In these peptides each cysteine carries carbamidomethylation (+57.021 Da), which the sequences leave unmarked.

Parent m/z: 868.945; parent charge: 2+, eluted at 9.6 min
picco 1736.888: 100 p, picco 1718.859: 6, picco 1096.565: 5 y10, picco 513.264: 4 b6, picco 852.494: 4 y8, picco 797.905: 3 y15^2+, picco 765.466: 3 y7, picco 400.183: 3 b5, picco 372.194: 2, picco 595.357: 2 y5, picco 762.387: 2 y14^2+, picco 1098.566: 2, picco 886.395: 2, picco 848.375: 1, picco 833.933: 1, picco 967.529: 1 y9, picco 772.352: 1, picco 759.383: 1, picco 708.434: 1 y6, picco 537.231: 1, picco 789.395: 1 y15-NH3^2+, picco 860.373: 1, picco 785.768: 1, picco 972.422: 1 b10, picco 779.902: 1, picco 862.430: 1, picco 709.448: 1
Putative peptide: AAAGELQEDSGLHVLAR (confidence 99%)
Elemental formula: C73H121N23O26
Bonds covered: 10 of 16
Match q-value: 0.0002
Measured neutral mass: 1735.875 Da
Order not fixed by the main ion series: G4-E5, H13-R17

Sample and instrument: This sample is of Mus musculus origin. Sample conditions: method: nanoLC-MS/MS, timsTOF Pro. The proteins underwent trypsin digestion.